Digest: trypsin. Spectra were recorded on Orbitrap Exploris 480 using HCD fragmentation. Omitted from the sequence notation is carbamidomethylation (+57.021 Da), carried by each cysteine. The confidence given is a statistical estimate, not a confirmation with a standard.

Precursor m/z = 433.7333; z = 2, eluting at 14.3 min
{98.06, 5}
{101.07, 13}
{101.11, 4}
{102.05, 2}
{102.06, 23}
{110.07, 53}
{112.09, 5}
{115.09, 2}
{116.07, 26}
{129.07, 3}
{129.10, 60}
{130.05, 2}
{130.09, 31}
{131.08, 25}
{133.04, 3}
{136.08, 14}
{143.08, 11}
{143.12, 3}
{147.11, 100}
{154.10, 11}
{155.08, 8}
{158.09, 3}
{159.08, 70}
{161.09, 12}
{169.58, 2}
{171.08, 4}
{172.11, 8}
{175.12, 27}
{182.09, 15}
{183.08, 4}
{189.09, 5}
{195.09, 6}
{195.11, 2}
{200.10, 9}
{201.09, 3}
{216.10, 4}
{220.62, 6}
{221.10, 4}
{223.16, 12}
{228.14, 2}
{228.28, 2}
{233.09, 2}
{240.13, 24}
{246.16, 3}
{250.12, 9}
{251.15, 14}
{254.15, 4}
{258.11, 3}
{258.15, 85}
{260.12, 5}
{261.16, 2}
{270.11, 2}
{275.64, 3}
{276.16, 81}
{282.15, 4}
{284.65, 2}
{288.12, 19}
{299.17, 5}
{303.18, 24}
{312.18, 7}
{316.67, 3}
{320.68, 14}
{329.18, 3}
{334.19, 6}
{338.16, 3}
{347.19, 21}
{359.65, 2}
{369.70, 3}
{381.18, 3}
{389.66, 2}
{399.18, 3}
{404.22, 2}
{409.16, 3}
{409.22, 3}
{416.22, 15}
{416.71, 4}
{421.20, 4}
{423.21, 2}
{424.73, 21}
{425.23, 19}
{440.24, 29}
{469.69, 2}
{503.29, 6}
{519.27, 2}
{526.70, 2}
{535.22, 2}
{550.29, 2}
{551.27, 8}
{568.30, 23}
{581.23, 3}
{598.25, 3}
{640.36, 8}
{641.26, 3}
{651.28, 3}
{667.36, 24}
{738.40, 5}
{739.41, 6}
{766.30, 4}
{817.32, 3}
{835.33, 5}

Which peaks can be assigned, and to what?
y1 175.12, y2 246.16, y3 303.18, y4 440.24, y4++ 220.62, y5 568.30, y5++ 284.65, y6 667.36, y6++ 334.19, y7 738.40, y7++ 369.70, b2 200.10, b3 299.17, y1-NH3 158.09, y4-NH3 423.21, y5-NH3 551.27, b2-H2O 182.09, b2-NH3 183.08, b3-NH3 282.15, b4-H2O 409.22, a1 101.07, a2 172.11, precursor-H2O++ 424.73, H immonium 110.07, R-NH3 immonium 112.09

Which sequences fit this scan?
QAVQHGAR
Estimated confidence: firm

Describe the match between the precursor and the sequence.
The calculated m/z comes out at 433.7332, for an error of +0.2 ppm.

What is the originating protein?
Perilipin (692833, Q2F665), residues 182 to 189.